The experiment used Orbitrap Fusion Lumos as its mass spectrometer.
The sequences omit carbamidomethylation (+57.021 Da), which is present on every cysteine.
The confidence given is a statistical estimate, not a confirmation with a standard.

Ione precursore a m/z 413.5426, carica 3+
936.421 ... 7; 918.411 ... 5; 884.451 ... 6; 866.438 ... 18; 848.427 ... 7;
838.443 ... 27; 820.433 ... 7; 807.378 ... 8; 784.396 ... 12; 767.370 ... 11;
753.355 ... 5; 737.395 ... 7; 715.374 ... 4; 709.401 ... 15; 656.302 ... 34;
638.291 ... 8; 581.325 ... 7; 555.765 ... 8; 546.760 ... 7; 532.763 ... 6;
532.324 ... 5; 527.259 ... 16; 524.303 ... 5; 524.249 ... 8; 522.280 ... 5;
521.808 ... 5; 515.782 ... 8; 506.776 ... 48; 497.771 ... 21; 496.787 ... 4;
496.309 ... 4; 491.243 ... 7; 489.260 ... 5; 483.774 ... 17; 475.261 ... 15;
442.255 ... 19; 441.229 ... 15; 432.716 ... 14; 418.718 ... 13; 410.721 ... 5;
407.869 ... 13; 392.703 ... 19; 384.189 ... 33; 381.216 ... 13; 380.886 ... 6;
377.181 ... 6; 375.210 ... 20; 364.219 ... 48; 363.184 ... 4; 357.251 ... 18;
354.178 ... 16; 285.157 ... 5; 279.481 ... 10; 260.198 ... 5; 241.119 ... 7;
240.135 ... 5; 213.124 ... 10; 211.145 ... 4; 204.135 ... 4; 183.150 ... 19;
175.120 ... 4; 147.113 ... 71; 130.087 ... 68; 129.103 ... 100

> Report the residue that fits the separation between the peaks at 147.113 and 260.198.
Gap: 113.085 | Match: leucine or isoleucine (L/I) | Residue mass: 113.084

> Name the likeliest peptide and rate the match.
{"KETERAS[+79.9663]PIK": 0.99}

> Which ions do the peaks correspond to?
129.103 y1-H2O; 130.087 y1-NH3; 147.113 y1; 240.135 b2-H2O; 241.119 b2-NH3; 260.198 y2; 357.251 y3; 380.886 precursor-H3PO4^3; 392.703 b7-H3PO4^2; 407.869 precursor-NH3^3; 441.229 b8-H3PO4^2; 442.255 y8-H3PO4^2; 491.243 y8^2; 497.771 b9-H3PO4^2; 506.776 y9-H3PO4^2; 524.249 y4; 546.760 b9^2; 555.765 y9^2; 715.374 b6; 784.396 b7-H3PO4

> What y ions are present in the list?
y1, y2, y3, y4, y8 and y9.

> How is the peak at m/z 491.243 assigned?
The peak at m/z 491.243 is y8^2: the last 8 residues (TERASPIK), charge 2+.

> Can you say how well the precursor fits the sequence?
The calculated m/z equals 413.5429; accordingly, the error equals -0.6 ppm.

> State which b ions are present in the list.
b6 and b9.